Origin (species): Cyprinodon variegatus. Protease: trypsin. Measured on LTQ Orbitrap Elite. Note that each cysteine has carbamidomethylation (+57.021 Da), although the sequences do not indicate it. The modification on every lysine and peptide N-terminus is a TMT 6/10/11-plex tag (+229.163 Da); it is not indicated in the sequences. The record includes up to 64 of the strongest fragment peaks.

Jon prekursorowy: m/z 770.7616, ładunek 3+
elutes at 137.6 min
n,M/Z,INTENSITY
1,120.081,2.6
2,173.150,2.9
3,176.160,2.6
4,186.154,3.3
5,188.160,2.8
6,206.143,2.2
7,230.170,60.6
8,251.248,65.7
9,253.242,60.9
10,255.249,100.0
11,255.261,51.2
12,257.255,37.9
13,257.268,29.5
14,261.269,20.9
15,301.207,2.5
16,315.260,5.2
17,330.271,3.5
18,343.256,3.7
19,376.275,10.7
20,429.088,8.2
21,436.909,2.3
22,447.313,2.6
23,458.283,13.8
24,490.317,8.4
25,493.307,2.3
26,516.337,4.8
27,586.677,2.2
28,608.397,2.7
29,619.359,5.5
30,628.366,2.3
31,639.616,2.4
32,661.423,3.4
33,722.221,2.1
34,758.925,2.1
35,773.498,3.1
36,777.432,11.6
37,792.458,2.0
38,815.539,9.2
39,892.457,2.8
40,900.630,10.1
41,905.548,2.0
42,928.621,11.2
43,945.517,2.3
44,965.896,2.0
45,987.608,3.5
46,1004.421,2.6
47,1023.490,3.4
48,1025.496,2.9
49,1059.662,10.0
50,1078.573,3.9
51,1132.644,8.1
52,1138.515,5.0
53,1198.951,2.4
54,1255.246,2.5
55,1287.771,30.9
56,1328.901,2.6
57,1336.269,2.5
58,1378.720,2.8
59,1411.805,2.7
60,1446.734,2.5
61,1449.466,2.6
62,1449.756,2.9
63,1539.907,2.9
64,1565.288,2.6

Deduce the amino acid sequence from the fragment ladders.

The precursor has m/z 770.7616 and charge 3+, which gives a neutral mass of 2309.263 Da.

y series read C-terminus first; origin at water plus a proton (19.018):
y1 376.275: +357.257 = K(+229.16)
y2 490.317: +114.042 = N
y3 619.359: +129.042 = E
y5 777.432: +158.073 = maybe A + S, or G + T; order not shown
y6 892.457: +115.025 = D
y7 1023.490: +131.033 = M
y8 1138.515: +115.025 = D
MH+ - last y ion: 1171.76 = residues left unassigned

b series, reading in from the N-terminus, initial value a proton (1.007):
b1 343.256: +342.249 = L/I with the terminal +229.16
b2 458.283: +115.027 = D
b3 815.539: +357.256 = K(+229.16)
b4 928.621: +113.082 = L/I
b5 1059.662: +131.041 = M
b7 1287.771: +228.109 = maybe D + L/I, or E + V, or M + P; order not shown

Between the cleavages of b 1059.662 and y 1138.515, by the precursor mass: 113.10 = L/I

That gives LDKLMLDMD[158.073 Da]ENK; these steps do not settle the rest. Mass does not tell L from I, so L stands for either.

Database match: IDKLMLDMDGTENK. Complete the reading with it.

- GT: calculated 158.069, observed 158.073
Peptide mass: 2309.258 Da (calculated).

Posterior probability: 99%
Peaks accounted for: 230.170 [intact tag] | 315.260 [a1] | 343.256 [b1] | 376.275 [y1] | 458.283 [b2] | 490.317 [y2] | 619.359 [y3] | 777.432 [y5] | 815.539 [b3] | 892.457 [y6] | 900.630 [a4] | 928.621 [b4] | 1023.490 [y7] | 1059.662 [b5] | 1138.515 [y8] | 1287.771 [b7]